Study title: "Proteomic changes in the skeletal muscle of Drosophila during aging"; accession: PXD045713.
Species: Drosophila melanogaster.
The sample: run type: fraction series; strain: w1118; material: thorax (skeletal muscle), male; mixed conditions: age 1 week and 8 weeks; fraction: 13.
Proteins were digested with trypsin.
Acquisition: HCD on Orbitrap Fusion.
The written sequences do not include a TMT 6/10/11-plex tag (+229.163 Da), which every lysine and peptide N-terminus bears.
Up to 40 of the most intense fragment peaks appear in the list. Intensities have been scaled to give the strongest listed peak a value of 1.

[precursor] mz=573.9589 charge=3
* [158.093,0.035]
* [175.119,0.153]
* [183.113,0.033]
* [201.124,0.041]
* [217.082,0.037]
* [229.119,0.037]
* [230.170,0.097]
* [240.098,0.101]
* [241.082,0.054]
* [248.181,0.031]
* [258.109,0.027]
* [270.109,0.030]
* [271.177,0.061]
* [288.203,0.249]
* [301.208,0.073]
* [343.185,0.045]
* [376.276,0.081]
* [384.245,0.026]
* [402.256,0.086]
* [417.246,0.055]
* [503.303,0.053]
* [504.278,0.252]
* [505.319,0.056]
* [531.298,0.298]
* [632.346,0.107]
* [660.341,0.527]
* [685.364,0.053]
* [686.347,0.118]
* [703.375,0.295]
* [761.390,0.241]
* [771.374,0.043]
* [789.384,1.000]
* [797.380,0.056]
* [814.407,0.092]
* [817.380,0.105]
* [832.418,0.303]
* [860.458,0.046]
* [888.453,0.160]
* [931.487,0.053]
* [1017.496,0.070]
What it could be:
- ATEEEVEQASELR | very strong, 99%
Mods: only the fixed ones
Molecular formula: C68[13C]4H119N18[15N]O29
Backbone bonds with an ion: 11 of 12
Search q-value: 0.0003
From protein: Hsc70-interacting protein 2 (HIP-R, Q86DS1)
Position in protein: 118-130
Organism: Drosophila melanogaster
Precursor neutral mass: 1718.855 Da
Residues whose order the peaks leave open: Q8-A9
Matched peaks:
175.119: y1
288.203: y2
417.246: y3
504.278: y4
703.375: y6
832.418: y7
931.487: y8
301.208: b1
402.256: b2
531.298: b3
660.341: b4
789.384: b5
888.453: b6
1017.496: b7
158.093: y1-17
271.177: y2-17
685.364: y6-18
686.347: y6-17
343.185: y6-18^2
814.407: y7-18
384.245: b2-18
771.374: b5-18
503.303: a3
632.346: a4
761.390: a5
860.458: a6
201.124: internal EV-28
217.082: internal SE
229.119: internal EV
240.098: internal EQ-18
258.109: internal EQ
230.170: tag ion